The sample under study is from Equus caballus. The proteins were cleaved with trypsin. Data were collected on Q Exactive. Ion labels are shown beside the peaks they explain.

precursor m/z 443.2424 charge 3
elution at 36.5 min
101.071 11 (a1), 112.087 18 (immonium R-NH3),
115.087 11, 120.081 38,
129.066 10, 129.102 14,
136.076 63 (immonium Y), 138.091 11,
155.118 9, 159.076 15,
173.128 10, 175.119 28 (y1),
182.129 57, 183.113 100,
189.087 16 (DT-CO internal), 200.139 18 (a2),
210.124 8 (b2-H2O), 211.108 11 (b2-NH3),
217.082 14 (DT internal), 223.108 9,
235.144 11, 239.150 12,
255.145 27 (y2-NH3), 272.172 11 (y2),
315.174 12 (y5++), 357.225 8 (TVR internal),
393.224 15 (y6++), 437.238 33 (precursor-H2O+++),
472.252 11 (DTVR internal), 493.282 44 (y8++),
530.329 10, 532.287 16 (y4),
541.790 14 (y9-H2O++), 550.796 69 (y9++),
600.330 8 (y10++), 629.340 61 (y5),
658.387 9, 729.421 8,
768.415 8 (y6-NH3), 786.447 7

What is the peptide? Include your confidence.
QVDTVRPPYPR 99%

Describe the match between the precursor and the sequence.
Calc. m/z 443.2421, error +0.7 ppm.